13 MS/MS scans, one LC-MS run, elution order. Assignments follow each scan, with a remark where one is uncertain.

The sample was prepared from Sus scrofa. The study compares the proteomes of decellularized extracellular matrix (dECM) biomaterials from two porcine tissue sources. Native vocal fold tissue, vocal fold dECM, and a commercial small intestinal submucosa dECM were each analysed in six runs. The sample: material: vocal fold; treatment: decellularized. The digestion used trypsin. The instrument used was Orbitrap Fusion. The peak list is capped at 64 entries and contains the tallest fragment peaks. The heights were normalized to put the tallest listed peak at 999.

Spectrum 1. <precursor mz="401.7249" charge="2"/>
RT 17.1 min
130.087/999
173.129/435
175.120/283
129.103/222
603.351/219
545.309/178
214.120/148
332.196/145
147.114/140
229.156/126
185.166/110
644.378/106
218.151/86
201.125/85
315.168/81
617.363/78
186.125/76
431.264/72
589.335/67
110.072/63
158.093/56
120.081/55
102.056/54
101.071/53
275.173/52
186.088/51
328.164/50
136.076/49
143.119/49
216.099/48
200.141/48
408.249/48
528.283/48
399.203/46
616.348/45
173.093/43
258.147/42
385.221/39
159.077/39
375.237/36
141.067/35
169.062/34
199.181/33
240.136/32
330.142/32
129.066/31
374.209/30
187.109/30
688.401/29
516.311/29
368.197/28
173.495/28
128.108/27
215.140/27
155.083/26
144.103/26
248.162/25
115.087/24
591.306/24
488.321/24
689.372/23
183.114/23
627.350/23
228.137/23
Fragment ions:
147.11,y1 +K
275.17,y3 +AG
332.20,y4 +G
545.31,y6 +VN
616.35,y7 +A
187.11,b2 +VS
258.15,b3 +A
528.28,b6 +VNG
129.10,y1-H2O
130.09,y1-NH3
186.13,y2-H2O
315.17,y4-NH3
240.14,b3-H2O
186.09,GAG internal
Top candidate: VSAVNGAGK (prob. 55%)

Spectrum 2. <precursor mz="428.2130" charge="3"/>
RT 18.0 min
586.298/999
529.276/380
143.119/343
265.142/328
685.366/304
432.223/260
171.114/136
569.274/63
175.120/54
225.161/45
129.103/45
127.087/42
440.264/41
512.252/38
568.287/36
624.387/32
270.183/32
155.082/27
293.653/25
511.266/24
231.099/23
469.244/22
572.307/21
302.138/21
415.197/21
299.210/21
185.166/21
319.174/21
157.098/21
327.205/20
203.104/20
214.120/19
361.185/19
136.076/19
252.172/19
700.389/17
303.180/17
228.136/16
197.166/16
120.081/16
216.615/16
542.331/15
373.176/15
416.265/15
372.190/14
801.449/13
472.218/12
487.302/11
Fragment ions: no assignments
Top candidate: unidentified

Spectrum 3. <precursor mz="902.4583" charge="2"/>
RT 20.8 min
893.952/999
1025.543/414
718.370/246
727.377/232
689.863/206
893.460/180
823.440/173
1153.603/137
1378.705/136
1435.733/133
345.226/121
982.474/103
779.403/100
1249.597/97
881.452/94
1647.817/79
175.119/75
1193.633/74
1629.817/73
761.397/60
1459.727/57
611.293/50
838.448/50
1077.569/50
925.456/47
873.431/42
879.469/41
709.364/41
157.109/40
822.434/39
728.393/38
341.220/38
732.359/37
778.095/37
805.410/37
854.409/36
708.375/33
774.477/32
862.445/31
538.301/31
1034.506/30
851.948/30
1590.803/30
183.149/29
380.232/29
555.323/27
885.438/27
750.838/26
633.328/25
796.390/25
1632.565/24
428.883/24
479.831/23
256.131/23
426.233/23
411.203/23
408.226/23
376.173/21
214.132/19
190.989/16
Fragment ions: no assignments
Top candidate: not identified

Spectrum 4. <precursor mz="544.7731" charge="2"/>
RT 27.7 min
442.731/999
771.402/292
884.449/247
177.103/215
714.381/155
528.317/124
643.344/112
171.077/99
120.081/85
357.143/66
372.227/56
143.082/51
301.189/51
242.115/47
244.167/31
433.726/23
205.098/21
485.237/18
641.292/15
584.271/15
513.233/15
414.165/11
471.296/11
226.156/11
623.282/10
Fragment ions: no assignments
Top candidate: not identified

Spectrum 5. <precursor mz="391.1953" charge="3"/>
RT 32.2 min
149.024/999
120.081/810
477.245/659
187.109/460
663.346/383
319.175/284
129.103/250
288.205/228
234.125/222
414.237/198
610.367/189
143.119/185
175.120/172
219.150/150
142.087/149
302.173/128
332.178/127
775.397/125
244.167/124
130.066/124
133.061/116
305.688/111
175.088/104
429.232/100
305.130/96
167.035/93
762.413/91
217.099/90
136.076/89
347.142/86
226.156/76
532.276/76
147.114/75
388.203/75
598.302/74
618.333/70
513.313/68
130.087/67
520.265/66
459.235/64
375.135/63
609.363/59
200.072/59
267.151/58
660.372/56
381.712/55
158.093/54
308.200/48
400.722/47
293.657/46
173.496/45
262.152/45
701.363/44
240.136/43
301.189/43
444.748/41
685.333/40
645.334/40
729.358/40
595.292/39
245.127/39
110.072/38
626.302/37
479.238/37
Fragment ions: no assignments
Top candidate: unknown

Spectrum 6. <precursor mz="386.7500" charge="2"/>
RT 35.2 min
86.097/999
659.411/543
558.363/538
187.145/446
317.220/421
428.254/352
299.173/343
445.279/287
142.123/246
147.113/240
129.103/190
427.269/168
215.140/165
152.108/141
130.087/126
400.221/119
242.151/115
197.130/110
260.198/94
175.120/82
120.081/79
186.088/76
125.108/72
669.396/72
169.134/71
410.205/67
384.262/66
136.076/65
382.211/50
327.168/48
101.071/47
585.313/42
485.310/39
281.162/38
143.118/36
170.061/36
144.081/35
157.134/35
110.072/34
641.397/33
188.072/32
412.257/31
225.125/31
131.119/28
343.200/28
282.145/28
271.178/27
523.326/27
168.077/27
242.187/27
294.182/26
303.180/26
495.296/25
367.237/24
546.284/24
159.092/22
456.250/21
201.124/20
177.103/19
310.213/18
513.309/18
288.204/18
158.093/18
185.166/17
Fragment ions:
147.11,y1 +K
260.20,y2 +L
317.22,y3 +G
445.28,y4 +Q
558.36,y5 +I
659.41,y6 +T
215.14,b2 +LT
513.31,b5 +IQG
129.10,y1-H2O
130.09,y1-NH3
242.19,y2-H2O
427.27,y4-H2O
428.25,y4-NH3
641.40,y6-H2O
197.13,b2-H2O
310.21,b3-H2O
495.30,b5-H2O
187.15,a2
485.31,a5
158.09,QG-CO internal
186.09,QG internal
242.15,IQ internal
299.17,IQG internal
343.20,TIQ internal
400.22,TIQG internal
412.26,IQGL internal
86.10,immonium L/I
101.07,immonium Q
Top candidate: LTIQGLK (prob. 98%)

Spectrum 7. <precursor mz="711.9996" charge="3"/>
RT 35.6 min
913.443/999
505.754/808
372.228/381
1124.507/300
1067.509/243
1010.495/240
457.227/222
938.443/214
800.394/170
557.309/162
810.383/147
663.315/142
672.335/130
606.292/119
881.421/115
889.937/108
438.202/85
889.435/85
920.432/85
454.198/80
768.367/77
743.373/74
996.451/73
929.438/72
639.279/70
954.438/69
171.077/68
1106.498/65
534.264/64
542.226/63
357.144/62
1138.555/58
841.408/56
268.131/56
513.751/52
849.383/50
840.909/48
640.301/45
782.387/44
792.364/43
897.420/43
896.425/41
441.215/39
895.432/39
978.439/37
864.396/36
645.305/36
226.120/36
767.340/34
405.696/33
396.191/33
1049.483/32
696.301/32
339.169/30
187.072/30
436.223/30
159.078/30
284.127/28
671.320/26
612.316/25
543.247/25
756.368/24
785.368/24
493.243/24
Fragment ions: no assignments
Top candidate: none found

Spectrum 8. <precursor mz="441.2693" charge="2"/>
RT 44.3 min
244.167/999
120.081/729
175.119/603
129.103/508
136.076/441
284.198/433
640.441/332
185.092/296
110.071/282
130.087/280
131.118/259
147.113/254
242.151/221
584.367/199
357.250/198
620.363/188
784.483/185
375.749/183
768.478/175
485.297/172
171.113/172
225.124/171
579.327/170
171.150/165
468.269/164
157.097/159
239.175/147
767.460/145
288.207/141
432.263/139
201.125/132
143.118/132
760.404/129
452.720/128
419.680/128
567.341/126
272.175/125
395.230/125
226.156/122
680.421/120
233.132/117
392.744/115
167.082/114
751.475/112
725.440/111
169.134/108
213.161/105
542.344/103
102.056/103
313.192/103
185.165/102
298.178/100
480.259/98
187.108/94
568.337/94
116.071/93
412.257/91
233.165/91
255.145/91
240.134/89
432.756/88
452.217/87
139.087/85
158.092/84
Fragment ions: no assignments
Top candidate: unidentified

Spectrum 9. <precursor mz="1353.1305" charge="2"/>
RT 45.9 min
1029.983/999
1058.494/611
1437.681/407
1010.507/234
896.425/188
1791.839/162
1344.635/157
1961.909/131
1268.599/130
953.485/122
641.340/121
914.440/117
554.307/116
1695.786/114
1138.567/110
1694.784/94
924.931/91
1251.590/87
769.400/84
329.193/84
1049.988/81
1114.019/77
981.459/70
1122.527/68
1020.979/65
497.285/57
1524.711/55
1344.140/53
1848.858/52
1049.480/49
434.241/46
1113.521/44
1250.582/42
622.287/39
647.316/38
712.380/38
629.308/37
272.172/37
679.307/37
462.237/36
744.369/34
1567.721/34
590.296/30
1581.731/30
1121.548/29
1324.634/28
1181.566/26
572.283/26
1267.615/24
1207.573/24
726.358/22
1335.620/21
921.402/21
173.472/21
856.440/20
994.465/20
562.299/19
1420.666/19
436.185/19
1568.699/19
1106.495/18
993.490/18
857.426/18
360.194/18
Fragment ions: no assignments
Top candidate: no reliable match

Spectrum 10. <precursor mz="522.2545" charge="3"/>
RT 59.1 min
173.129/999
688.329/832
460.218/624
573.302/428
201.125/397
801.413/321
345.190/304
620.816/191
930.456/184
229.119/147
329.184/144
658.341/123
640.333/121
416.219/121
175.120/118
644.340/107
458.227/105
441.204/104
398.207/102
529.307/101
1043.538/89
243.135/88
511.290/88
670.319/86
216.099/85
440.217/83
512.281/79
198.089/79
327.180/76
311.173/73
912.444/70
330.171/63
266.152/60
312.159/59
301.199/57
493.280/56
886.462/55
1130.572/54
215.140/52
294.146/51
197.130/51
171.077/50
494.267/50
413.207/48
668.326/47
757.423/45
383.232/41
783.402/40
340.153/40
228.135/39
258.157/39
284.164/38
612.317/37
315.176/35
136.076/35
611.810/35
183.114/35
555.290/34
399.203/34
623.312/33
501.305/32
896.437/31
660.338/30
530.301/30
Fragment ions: no assignments
Top candidate: no confident match

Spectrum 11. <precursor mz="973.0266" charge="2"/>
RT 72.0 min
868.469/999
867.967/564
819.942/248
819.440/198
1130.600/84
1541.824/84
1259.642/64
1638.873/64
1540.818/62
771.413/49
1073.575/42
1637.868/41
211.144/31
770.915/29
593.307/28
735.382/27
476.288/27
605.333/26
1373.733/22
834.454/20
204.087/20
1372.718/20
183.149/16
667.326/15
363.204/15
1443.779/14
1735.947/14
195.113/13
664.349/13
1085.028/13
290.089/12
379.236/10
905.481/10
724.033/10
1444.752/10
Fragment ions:
593.31,y5
664.35,y6 +A
735.38,y7 +A
834.45,y8 +V
905.48,y9 +A
1073.58,y11 +PA
1130.60,y12 +G
1259.64,y13 +E
1372.72,y14 +I
1443.78,y15 +A
1540.82,y16 +P
770.92,y16 2+
1637.87,y17 +P
819.44,y17 2+
867.97,y18 2+ +P
211.14,b2 +PL
183.15,a2
195.11,PP internal
363.20,PPPA internal
379.24,PPAI internal
476.29,PPPAI internal
605.33,PPPAIE internal
771.41,y16 2+ M+1
819.94,y17 2+ M+1
868.47,y18 2+ M+1
1373.73,y14 M+1
1541.82,y16 M+1
1638.87,y17 M+1
Top candidate: PLPPPAIEGPAAVAAPAYSR (prob. 90%)

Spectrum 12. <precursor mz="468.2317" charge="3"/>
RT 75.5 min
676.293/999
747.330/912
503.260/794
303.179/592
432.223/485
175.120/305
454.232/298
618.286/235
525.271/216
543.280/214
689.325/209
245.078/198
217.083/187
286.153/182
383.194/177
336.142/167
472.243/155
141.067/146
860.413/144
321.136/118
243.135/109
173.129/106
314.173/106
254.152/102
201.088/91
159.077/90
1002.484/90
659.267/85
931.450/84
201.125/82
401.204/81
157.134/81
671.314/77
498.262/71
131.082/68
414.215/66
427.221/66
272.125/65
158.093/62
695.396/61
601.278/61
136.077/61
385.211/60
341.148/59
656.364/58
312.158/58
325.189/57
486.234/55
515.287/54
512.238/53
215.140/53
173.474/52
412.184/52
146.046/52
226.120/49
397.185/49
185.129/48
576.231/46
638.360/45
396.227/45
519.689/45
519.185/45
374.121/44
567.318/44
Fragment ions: no assignments
Top candidate: no peptide assigned

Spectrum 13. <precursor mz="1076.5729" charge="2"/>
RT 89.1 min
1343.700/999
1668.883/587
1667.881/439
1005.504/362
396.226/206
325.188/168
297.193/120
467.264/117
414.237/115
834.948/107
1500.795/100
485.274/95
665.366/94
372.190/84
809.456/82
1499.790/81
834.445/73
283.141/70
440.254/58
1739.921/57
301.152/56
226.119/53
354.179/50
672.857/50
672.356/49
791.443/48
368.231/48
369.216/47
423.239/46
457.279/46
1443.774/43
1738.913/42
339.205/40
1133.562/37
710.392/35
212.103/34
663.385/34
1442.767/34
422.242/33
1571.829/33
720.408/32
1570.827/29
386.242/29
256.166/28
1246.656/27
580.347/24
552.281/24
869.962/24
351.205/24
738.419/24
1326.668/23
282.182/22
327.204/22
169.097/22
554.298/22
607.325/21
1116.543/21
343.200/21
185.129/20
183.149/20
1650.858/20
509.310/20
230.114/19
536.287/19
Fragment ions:
423.24,y3 +FTR
552.28,y4 +E
665.37,y5 +L
1005.50,y8 +PQD
1133.56,y9 +Q
1246.66,y10 +L
1343.70,y11 +P
672.36,y11 2+
1442.77,y12 +V
1499.79,y13 +G
1570.83,y14 +A
1667.88,y15 +P
834.45,y15 2+
1738.91,y16 +A
869.96,y16 2+
185.13,b2 +AL
256.17,b3 +A
343.20,b4 +S
414.24,b5 +A
485.27,b6 +A
710.39,b9 +PAG
809.46,b10 +V
1116.54,y9-NH3
1326.67,y11-NH3
1650.86,y15-NH3
325.19,b4-H2O
396.23,b5-H2O
467.26,b6-H2O
791.44,b10-H2O
386.24,a5
457.28,a6
169.10,AP internal
212.10,ASA-H2O internal
226.12,QP internal
230.11,ASA internal
301.15,ASAA internal
339.21,PLQ internal
354.18,QPQ internal
422.24,PAGVP internal
672.86,y11 2+ M+1
834.95,y15 2+ M+1
1443.77,y12 M+1
1500.80,y13 M+1
1571.83,y14 M+1
1668.88,y15 M+1
1739.92,y16 M+1
Top candidate: ALASAAPAGVPLQPQDLEFTR (prob. 99%)